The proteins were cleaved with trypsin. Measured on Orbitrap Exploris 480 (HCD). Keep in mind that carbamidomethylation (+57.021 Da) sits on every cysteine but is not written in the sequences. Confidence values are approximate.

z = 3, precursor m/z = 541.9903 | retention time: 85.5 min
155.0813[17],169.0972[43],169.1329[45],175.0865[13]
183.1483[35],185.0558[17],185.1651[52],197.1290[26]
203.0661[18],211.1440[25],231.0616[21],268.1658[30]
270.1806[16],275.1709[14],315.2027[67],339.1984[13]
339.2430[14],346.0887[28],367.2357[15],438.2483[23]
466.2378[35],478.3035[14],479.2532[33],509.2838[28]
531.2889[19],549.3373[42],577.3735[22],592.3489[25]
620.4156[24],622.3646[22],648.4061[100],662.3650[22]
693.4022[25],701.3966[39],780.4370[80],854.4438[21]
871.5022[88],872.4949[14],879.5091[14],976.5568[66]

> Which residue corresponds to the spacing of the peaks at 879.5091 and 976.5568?
Delta = 97.0477; match: proline (P) (residue mass 97.0528).

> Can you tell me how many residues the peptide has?
It contains 17 residues.

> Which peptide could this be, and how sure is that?
APIGPIVPVSAIGHPAK (almost certain, 99%)

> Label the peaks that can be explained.
169.0972	b2
268.1658	internal-PIG
315.2027	y3
339.1984	b4
367.2357	internal-GPIV
478.3035	internal-PIGPI
509.2838	y5
549.3373	b6
577.3735	internal-PIGPIV
620.4156	a7
622.3646	y6
648.4061	b7
693.4022	y7
780.4370	y8
879.5091	y9
976.5568	y10

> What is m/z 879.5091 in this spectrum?
The peak at m/z 879.5091 is assigned to y9, which represents the last 9 residues (VSAIGHPAK), charge 1+.

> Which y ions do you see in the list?
y3, y5, y6, y7, y8, y9 and y10.

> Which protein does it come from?
Probable 2-keto-4-pentenoate hydratase / 2-oxohepta-3-ene-1,7-dioic acid hydratase (Catechol pathway) oxidoreductase protein (Rmet_0279, Q1LRR1), residues 175 to 191.